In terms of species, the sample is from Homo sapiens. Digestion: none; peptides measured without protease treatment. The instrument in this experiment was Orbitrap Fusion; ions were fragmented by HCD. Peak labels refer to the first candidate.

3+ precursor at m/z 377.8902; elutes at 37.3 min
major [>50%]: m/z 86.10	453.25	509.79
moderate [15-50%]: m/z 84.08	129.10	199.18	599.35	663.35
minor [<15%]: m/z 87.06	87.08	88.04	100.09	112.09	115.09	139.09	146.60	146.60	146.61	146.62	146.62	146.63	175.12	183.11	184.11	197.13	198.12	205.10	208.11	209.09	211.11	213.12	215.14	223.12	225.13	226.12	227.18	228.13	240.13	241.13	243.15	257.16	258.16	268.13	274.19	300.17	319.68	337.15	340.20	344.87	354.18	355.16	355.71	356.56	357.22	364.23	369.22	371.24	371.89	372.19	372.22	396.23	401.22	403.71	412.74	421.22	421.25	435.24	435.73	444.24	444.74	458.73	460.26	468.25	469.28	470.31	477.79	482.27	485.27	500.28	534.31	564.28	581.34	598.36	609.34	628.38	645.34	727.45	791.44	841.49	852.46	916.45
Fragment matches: 84.08 is immonium K-NH3, 86.10 is immonium L/I, 87.06 is immonium N, 112.09 is immonium R-NH3, 199.18 is a2, 227.18 is b2, 228.13 is LN internal, 243.15 is NK internal, 257.16 is y2-NH3, 274.19 is y2, 340.20 is y8(3+), 354.18 is NKE-H2O internal, 356.56 is prec-CH4SO(3+), 357.22 is y3-CH4SO, 364.23 is y6-CH4SO(2+), 371.89 is prec-H2O(3+), 372.19 is NKE internal, 372.22 is prec-NH3(3+), 396.23 is y6(2+), 421.22 is y3, 421.25 is y7-CH4SO(2+), 444.24 is y7-H2O(2+), 444.74 is y7-NH3(2+), 453.25 is y7(2+), 470.31 is y4-CH4SO, 477.79 is y8-CH4SO(2+), 485.27 is LNKE internal, 509.79 is y8(2+), 534.31 is y4, 598.36 is b5, 599.35 is y5-CH4SO, 645.34 is y5-H2O, 663.35 is y5, 727.45 is y6-CH4SO, 791.44 is y6, 841.49 is y7-CH4SO
Peptide matches: {"LLNKEIM[Oxidation]RV": "confident"}
Chemical formula: C49H90N14O14S
Error: +0.5 ppm
Explained intensity: 73%
Bond coverage: 7 of 8
From protein: Kinetochore-associated protein 1 (KNTC1, P50748)
Taxon: Homo sapiens
Order not fixed by the main ion series: R8-V9